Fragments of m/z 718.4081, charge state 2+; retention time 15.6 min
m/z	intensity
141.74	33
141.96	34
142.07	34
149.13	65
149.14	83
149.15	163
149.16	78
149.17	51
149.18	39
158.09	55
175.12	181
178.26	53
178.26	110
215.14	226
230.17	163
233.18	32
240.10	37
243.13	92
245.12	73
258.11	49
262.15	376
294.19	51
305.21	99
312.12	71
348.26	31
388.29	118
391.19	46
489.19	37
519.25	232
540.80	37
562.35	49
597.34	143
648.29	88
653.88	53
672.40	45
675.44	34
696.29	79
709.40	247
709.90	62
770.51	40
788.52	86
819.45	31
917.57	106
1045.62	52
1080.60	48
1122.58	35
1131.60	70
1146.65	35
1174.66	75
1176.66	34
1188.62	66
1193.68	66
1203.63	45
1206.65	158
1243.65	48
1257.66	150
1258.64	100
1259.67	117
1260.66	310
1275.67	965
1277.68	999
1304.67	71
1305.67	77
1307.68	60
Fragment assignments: 262.15 -> y2 | 709.40 -> parent-H2O(2+) | 519.25 -> y4 | 215.14 -> a2 | 175.12 -> y1 | 597.34 -> y7(2+) | 917.57 -> b5 | 305.21 -> whole tag | 243.13 -> b2 | 648.29 -> y5 | 788.52 -> b4 | 1174.66 -> b7 | 245.12 -> y2-NH3 | 1193.68 -> y7 | 709.90 -> parent-NH3(2+) | 158.09 -> y1-NH3 | 653.88 -> y8(2+) | 1045.62 -> b6 | 1080.60 -> y6 | 391.19 -> y3 | 770.51 -> b4-H2O | 540.80 -> y6(2+) | 675.44 -> int. LK[+304.2071]E | 1176.66 -> y7-NH3 | 819.45 -> int. K[+304.2071]EQE
Putative peptide: EILK[+304.2071]EQESR
Certainty: 99%
Theoretical neutral mass: 1434.8003 Da; Cleavages seen: 8 of 8; Protein match: Parkinson disease protein 7 homolog (Park7, Q99LX0); Protein's organism: Mus musculus; Precursor neutral mass: 1434.802 Da

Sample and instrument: The material is from Mus musculus. Protease for the digest: trypsin. Spectra from Orbitrap Fusion Lumos, fragmentation method HCD.